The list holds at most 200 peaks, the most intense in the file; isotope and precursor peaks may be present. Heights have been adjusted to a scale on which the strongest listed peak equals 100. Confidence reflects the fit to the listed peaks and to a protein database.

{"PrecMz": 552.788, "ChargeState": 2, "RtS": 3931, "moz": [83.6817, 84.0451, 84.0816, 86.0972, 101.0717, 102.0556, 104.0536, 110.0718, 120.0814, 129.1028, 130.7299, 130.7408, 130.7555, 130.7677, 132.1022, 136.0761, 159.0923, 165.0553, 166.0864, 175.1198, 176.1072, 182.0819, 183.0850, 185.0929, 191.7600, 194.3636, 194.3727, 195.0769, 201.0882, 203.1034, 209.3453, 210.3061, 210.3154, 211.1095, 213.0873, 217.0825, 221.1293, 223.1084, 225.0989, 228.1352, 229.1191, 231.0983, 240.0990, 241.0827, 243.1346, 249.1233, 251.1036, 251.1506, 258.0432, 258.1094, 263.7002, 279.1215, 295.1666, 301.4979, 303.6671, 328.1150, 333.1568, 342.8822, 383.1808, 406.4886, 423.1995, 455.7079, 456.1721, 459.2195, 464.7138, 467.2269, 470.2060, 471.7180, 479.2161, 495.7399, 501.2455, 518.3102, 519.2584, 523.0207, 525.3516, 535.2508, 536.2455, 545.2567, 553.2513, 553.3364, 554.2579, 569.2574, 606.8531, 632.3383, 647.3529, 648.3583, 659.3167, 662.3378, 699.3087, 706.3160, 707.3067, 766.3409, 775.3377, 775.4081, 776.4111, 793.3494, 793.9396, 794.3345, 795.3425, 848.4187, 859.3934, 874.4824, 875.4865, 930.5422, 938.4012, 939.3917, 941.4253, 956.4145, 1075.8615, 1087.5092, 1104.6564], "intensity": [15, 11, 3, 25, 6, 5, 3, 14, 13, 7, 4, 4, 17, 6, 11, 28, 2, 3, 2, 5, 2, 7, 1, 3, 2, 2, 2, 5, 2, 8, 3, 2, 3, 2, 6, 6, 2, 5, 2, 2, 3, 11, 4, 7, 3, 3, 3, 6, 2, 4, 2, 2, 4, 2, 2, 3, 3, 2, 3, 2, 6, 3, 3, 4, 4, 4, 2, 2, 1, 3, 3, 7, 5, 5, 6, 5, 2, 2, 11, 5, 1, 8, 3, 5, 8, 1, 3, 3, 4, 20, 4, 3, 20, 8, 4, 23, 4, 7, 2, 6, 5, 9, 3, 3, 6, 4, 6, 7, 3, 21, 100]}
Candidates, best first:
* TEVQEPVRF - 0.90
Theoretical neutral mass: 1103.5611 Da; Intensity explained: 15%; Cleavages seen: 5 of 8; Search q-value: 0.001; Taxon: Homo sapiens; Order taken from the database: T1-E2, P6-R8
Peak annotations: 84.05 -> immonium E-H2O, 101.07 -> immonium Q, 102.06 -> immonium E, 120.08 -> immonium F, 166.09 -> y1, 203.10 -> a2, 213.09 -> b2-H2O, 231.10 -> b2, 518.31 -> y4, 569.26 -> b5-H2O, 647.35 -> y5, 648.36 -> y5+i, 775.41 -> y6, 776.41 -> y6+i, 874.48 -> y7, 875.49 -> y7+i

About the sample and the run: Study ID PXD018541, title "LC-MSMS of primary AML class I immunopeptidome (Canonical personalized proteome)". Organism: Homo sapiens. The sample: material: xenograft tumor from NSG mouse; clinical group: acute myeloid leukemia; extract: MHC class I peptides. Protease digestion: not performed. The data come from Q Exactive HF.